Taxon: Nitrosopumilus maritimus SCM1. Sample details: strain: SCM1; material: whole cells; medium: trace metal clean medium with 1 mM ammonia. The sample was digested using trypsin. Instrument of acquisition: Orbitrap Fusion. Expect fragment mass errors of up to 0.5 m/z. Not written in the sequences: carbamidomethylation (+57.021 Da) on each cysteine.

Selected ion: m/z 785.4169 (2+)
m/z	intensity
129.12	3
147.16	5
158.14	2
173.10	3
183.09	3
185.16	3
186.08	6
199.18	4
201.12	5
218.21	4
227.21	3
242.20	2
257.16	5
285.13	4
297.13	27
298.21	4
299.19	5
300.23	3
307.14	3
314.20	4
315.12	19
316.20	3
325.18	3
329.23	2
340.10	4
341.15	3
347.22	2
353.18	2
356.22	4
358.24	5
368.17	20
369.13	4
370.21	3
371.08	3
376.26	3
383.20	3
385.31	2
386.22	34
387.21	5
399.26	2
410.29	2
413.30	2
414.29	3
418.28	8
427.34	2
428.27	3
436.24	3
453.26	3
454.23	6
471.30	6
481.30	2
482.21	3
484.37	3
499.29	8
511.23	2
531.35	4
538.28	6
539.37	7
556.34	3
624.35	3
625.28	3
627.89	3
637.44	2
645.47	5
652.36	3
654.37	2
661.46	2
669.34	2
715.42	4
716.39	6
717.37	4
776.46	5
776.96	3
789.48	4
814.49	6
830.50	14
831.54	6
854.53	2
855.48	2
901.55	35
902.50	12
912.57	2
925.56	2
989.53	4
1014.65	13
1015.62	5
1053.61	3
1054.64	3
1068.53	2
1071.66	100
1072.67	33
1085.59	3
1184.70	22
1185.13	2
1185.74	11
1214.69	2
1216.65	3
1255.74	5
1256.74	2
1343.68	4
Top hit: EANAIGIANANIAEAK (confidence 0.99)
Modifications: none
Calculated monoisotopic mass: 1568.8158 Da
Precursor mass error: +2.2 ppm
Matched intensity: 69%
Bond coverage: 13 of 15
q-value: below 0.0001
Order not fixed by the main ion series: E1-N3
Peak assignments: 147.16 = y1, 218.21 = y2, 347.22 = y3, 418.28 = y4, 531.35 = y5, 645.47 = y6, 716.39 = y7, 830.50 = y8, 901.55 = y9, 1014.65 = y10, 1071.66 = y11, 1184.70 = y12, 1255.74 = y13, 315.12 = b3, 386.22 = b4, 499.29 = b5, 556.34 = b6, 669.34 = b7, 854.53 = b9, 925.56 = b10, 129.12 = y1-H2O, 329.23 = y3-H2O, 1053.61 = y11-H2O, 183.09 = b2-H2O, 297.13 = b3-H2O, 368.17 = b4-H2O, 481.30 = b5-H2O, 482.21 = b5-NH3, 538.28 = b6-H2O, 539.37 = b6-NH3, 652.36 = b7-NH3, 173.10 = a2, 358.24 = a4, 471.30 = a5, 387.21 = b4 iso1, 831.54 = y8 iso1, 902.50 = y9 iso1, 1015.62 = y10 iso1, 1072.67 = y11 iso1, 1256.74 = y13 iso1